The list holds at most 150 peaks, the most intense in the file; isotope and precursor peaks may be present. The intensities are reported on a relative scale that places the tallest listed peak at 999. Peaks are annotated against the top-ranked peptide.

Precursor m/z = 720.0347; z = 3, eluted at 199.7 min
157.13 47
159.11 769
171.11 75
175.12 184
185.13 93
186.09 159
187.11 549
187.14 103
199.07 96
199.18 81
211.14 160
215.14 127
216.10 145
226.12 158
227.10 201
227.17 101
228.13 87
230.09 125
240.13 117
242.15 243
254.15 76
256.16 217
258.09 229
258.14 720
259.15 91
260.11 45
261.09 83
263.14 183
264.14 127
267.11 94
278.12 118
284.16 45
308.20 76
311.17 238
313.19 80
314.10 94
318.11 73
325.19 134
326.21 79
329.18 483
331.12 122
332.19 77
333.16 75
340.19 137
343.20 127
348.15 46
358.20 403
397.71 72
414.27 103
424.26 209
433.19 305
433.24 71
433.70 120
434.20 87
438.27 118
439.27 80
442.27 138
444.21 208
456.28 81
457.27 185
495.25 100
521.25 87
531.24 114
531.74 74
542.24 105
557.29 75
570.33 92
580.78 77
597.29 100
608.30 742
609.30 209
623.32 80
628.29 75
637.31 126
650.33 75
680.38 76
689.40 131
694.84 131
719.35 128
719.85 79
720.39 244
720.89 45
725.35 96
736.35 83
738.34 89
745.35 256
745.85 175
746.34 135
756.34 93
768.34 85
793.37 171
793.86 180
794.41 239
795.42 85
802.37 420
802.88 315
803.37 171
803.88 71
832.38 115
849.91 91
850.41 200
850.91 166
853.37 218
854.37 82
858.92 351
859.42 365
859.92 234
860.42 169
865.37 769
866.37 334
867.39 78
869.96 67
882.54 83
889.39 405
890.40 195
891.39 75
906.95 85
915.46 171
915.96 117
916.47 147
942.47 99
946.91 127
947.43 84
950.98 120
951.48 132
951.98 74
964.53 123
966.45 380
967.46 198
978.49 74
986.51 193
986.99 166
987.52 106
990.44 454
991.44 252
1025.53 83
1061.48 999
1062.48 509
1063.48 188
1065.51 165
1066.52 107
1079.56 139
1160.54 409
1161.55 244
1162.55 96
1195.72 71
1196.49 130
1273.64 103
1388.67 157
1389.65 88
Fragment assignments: int. AL-CO 157.13, a2 159.11, int. VA 171.11, y1 175.12, int. AL 185.13, b2 187.11, int. LL-CO 199.18, int. NT 216.10, int. LL 227.17, int. LN 228.13, b3-H2O 240.13, int. VAA 242.15, int. AAL 256.16, b3 258.14, b3 M+1 259.15, int. C[+57.0215]V 260.11, b4-H2O 311.17, b4 329.18, int. NTD 331.12, a5 414.27, b5-H2O 424.26, b5 442.27, int. LNTD 444.21, y4 521.25, y10^2+ 531.24, y10^2+ M+1 531.74, y11^2+ 580.78, y12^2+ 637.31, y13^2+ 694.84, y14-H2O^2+ 736.35, y6 745.35, y6 M+1 746.34, y15-H2O^2+ 793.37, y15^2+ 802.37, y15^2+ M+1 802.88, y7 832.38, y16-H2O^2+ 849.91, y16-NH3^2+ 850.41, y16-NH3^2+ M+1 850.91, y16^2+ 858.92, y16^2+ M+1 859.42, y16^2+ M+2 859.92, y16^2+ M+3 860.42, y8 889.39, y8 M+1 890.40, y8 M+2 891.39, y17-NH3^2+ 906.95, y17^2+ 915.46, y17^2+ M+1 915.96, y17^2+ M+2 916.47, y18-NH3^2+ 942.47, y18^2+ 950.98, y18^2+ M+1 951.48, y18^2+ M+2 951.98, y19^2+ 986.51, y9 990.44, y9 M+1 991.44, y10 1061.48, y10 M+1 1062.48, y10 M+2 1063.48, y11 1160.54, y11 M+1 1161.55, y11 M+2 1162.55, y12 1273.64, y13 1388.67
Likeliest peptide: SVAALLNTDLVATGSHSSC[+57.0215]VR (prob. 0.99)
Modifications: carbamidomethylation on C19
Formula: C89H152N28O32S
Error: -1.2 ppm
Matched intensity: 54%
Bond coverage: 15 of 20
Protein match: U3 small nucleolar RNA-interacting protein 2 (RRP9, O43818)
Residues: 381-401
Measured neutral mass: 2157.082 Da

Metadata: Sample: Homo sapiens. Recorded for this sample: strain: K562; treatment: none (nuclear proteome); extract: nuclear extract, FASP digest; method: label-free, SAX fractionation; fraction: SAX pH 11. The fragments were produced by HCD.